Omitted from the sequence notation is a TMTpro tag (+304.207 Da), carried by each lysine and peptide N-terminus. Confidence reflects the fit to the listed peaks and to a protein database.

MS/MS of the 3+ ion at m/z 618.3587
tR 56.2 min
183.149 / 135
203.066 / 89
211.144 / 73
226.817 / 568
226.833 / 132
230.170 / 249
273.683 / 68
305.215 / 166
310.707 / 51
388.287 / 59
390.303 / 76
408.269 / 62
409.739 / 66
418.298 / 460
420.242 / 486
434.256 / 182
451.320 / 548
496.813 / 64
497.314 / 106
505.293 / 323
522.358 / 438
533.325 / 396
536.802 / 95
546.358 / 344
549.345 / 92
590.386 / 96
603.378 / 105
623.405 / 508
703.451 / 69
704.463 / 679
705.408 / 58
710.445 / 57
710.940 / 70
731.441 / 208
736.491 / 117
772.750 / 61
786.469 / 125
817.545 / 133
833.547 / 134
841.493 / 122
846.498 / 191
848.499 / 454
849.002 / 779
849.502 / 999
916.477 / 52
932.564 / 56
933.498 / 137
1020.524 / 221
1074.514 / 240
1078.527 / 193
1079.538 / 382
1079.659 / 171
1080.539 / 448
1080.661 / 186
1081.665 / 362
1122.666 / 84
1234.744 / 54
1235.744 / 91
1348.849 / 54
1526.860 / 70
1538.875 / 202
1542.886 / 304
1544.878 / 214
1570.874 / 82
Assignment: IQGQSDSPLTAK, near certain
Modifications: only the fixed ones | Theoretical neutral mass: 1852.0551 Da | Mass error: -0.5 ppm | Share of listed intensity explained: 26% | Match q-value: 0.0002
Matched peaks:
183.149 / 135 unknown
203.066 / 89 unknown
211.144 / 73 unknown
226.817 / 568 unknown
226.833 / 132 unknown
230.170 / 249 unknown
273.683 / 68 unknown
305.215 / 166 tag ion
310.707 / 51 unknown
388.287 / 59 unknown
390.303 / 76 a1
408.269 / 62 y5-H2O++
409.739 / 66 unknown
418.298 / 460 b1
420.242 / 486 unknown
434.256 / 182 unknown
451.320 / 548 y1
496.813 / 64 unknown
497.314 / 106 unknown
505.293 / 323 unknown
522.358 / 438 y2
533.325 / 396 unknown
536.802 / 95 unknown
546.358 / 344 b2
549.345 / 92 unknown
590.386 / 96 unknown
603.378 / 105 b3
623.405 / 508 y3
703.451 / 69 unknown
704.463 / 679 unknown
705.408 / 58 unknown
710.445 / 57 unknown
710.940 / 70 unknown
731.441 / 208 b4
736.491 / 117 y4
772.750 / 61 unknown
786.469 / 125 unknown
817.545 / 133 unknown
833.547 / 134 y5
841.493 / 122 unknown
846.498 / 191 unknown
848.499 / 454 unknown
849.002 / 779 unknown
849.502 / 999 unknown
916.477 / 52 b6-NH3
932.564 / 56 unknown
933.498 / 137 b6
1020.524 / 221 b7
1074.514 / 240 unknown
1078.527 / 193 unknown
1079.538 / 382 unknown
1079.659 / 171 unknown
1080.539 / 448 unknown
1080.661 / 186 unknown
1081.665 / 362 unknown
1122.666 / 84 unknown
1234.744 / 54 unknown
1235.744 / 91 unknown
1348.849 / 54 unknown
1526.860 / 70 unknown
1538.875 / 202 unknown
1542.886 / 304 unknown
1544.878 / 214 unknown
1570.874 / 82 unknown

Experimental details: Proteolytic enzyme: trypsin. The mass spectrometer was Orbitrap Fusion Lumos.